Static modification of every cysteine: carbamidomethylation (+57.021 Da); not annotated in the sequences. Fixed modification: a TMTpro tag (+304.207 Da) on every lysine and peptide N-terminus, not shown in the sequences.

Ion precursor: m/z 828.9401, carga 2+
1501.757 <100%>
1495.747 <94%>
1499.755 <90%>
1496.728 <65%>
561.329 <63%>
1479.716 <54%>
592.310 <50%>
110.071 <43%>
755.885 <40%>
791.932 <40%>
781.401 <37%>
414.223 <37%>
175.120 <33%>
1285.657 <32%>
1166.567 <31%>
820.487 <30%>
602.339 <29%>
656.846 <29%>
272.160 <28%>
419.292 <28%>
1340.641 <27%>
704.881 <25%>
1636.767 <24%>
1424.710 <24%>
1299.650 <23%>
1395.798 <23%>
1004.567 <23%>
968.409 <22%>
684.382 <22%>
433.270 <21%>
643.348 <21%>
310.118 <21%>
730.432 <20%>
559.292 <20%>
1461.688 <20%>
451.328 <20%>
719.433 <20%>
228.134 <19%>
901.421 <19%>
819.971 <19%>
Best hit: QQEHEVQWLR, 98%
Chemical formula: C67[13C]7H114N20[15N]2O21
Precursor mass error: -2.9 ppm
Share of listed intensity explained: 21%
Protein: TNF receptor-associated factor 2 (TRAF2, Q12933)
Residues: 232-241
Taxon: Homo sapiens
Observed mass: 1655.866 Da
Order not fixed by the main ion series: E3-V6, W8-L9
Assignments:
* 110.07 = imm. H
* 175.12 = y1+
* 433.27 = b1+
* 561.33 = b2+
* 592.31 = b7++
* 602.34 = y4+
* 684.38 = y5-NH3+
* 1166.57 = b7-NH3+

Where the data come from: The sample originates from Homo sapiens. Sample details: run type: fraction series; material: spinal cord tissue; extract: high-pH reversed-phase peptide fraction; fraction: 56. The proteins underwent trypsin digestion. The instrument in this experiment was Orbitrap Astral; ions were fragmented by HCD.